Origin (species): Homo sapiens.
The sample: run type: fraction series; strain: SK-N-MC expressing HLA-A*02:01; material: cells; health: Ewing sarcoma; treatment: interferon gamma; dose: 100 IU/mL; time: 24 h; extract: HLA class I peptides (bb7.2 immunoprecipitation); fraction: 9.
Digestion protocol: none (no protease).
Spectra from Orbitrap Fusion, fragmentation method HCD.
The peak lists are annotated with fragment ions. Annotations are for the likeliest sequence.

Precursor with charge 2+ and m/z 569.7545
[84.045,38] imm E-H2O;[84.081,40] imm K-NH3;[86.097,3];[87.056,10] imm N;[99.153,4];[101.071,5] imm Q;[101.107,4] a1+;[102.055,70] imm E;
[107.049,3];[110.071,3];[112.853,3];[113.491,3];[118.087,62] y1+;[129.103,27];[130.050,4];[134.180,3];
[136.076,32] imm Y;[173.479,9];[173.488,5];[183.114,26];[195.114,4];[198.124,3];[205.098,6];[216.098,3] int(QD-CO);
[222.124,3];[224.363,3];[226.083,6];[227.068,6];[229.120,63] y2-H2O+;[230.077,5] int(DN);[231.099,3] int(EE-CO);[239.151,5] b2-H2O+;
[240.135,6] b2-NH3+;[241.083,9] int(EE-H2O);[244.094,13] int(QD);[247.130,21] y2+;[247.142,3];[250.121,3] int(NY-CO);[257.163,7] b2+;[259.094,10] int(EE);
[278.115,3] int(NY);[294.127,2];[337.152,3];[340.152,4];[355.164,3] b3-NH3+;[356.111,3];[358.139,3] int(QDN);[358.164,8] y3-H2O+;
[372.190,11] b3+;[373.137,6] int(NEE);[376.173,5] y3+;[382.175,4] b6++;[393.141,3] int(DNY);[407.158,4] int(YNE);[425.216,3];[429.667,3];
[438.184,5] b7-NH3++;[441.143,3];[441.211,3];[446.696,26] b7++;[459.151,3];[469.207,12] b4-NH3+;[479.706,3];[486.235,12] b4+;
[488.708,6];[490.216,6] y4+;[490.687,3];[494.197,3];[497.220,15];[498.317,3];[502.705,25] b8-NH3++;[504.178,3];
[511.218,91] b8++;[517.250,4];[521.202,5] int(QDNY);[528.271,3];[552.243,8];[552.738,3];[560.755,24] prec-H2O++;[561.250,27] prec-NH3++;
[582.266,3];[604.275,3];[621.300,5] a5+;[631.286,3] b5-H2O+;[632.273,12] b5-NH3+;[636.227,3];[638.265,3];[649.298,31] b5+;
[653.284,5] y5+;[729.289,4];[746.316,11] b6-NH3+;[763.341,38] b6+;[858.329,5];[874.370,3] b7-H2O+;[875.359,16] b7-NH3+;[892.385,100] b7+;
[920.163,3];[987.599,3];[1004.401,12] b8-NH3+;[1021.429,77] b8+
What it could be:
* KQDNYNEEV (prob. 0.99)
Mods: none; Elemental formula: C47H71N13O20; Calculated mass: 1137.4938 Da; Bond coverage: 7 of 8; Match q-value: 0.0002; Species: Homo sapiens; Measured neutral mass: 1137.494 Da